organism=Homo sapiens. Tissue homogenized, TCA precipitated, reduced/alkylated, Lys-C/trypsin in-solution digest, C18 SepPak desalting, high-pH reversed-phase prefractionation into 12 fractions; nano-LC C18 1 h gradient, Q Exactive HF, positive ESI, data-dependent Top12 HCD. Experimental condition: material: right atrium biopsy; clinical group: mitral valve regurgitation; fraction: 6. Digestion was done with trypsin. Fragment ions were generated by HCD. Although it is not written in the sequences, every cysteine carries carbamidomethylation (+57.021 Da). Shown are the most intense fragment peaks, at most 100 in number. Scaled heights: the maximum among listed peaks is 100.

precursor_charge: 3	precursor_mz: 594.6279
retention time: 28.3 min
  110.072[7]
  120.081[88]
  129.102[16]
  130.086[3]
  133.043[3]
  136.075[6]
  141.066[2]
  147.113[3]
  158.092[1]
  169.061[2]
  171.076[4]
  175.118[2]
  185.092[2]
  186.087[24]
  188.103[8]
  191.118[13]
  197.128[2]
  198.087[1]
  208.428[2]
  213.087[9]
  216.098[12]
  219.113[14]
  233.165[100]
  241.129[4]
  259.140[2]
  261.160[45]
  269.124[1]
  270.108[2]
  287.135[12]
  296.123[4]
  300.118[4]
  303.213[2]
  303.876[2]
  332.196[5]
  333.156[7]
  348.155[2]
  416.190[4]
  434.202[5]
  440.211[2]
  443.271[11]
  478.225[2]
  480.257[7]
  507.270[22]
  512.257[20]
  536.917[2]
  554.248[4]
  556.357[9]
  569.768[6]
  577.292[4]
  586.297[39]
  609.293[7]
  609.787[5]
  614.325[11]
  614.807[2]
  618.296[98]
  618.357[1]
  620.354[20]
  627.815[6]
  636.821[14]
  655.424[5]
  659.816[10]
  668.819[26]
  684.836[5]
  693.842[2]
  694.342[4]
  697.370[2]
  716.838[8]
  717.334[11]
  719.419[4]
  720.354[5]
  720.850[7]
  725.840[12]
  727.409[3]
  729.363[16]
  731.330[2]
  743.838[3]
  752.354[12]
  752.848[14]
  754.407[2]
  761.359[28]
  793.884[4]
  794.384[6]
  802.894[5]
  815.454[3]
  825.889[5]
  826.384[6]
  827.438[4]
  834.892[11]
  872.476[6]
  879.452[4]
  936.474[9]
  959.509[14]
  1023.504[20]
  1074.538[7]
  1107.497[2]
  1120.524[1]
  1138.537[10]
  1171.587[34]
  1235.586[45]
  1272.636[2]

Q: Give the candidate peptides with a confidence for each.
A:
1. IFANTPDSGCVLGM(+15.99)RK (confidence 0.99)

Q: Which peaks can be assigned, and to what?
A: 120.081 [imm F], 129.102 [y1-18], 130.086 [y1-17], 133.043 [imm C(cam)], 147.113 [y1], 158.092 [internal-AN-28], 185.092 [internal-PD-28], 186.087 [internal-AN], 188.103 [internal-NT-28], 191.118 [internal-FA-28], 198.087 [internal-NT-18], 213.087 [internal-PD], 216.098 [internal-NT], 219.113 [internal-FA], 233.165 [a2], 261.160 [b2], 269.124 [internal-ANT-18], 287.135 [internal-ANT], 300.118 [internal-PDS], 303.213 [y2], 332.196 [b3], 333.156 [internal-FAN], 434.202 [internal-FANT], 443.271 [y4-64], 480.257 [y9-64^2], 507.270 [y4], 512.257 [y9^2], 556.357 [y5-64], 569.768 [y10^2], 586.297 [y11-64^2], 609.293 [y11-18^2], 609.787 [y11-17^2], 618.296 [y11^2], 620.354 [y5], 636.821 [y12-64^2], 655.424 [y6-64], 659.816 [y12-18^2], 668.819 [y12^2], 693.842 [y13-64^2], 716.838 [y13-18^2], 717.334 [y13-17^2], 719.419 [y6], 725.840 [y13^2], 729.363 [y14-64^2], 752.354 [y14-18^2], 752.848 [y14-17^2], 761.359 [y14^2], 802.894 [y15-64^2], 815.454 [y7-64], 825.889 [y15-18^2], 826.384 [y15-17^2], 834.892 [y15^2], 872.476 [y8-64], 879.452 [y7], 936.474 [y8], 959.509 [y9-64], 1023.504 [y9], 1074.538 [y10-64], 1120.524 [y10-18], 1138.537 [y10], 1171.587 [y11-64], 1235.586 [y11], 1272.636 [y12-64]

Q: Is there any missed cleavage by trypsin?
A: n = 1; after R15.